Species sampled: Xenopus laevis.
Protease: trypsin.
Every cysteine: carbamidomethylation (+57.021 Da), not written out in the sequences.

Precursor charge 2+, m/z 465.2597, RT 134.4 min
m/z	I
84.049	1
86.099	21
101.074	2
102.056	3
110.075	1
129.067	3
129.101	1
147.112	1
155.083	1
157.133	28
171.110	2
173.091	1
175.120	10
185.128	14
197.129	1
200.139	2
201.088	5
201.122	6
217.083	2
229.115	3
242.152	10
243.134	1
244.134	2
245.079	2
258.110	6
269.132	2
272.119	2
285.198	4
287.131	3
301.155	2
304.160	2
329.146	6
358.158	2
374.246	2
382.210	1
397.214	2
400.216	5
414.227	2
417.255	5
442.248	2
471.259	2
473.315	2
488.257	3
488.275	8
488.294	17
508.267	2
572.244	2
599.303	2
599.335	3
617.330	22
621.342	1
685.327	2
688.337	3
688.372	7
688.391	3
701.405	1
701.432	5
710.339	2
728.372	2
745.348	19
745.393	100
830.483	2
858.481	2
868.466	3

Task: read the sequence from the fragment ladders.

The precursor, m/z 465.2597 with charge state 2+, has neutral mass 928.505 Da.

y series, read from the C-terminus, starting from water plus a proton (19.018):
y1 175.120: +156.102 = R
y2 304.160: +129.040 = E
y3 417.255: +113.095 = L/I
y4 488.275: +71.020 = A
y5 617.330: +129.055 = E
y6 688.372: +71.042 = A
y7 745.393: +57.021 = G
y8 858.481: +113.088 = L/I
From the last y ion up to MH+: 71.03 = A

b fragments, read from the N-terminus, starting with one proton (1.007):
b2 185.128: +184.121 = a gap that could be A + L/I
b3 242.152: +57.024 = G
b5 442.248: +200.096 = a gap that could be A + E

Sequence matched: ALGAEALER (theoretical mass 928.498 Da). The masses do not tell L from I, so that choice is not read from the ladders.

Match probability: 99%
Ion assignments:
86.099 immonium L/I
101.074 internal GA-CO
102.056 immonium E
129.067 internal GA
157.133 a2
171.110 internal LG
173.091 internal AE-CO
175.120 y1
185.128 b2
201.088 internal AE
242.152 b3
243.134 internal LE
258.110 internal GAE
287.131 y2-NH3
304.160 y2
329.146 internal GAEA
400.216 y3-NH3
417.255 y3
442.248 b5
471.259 y4-NH3
488.275 y4
599.303 y5-H2O
617.330 y5
688.372 y6
728.372 y7-NH3
745.393 y7
858.481 y8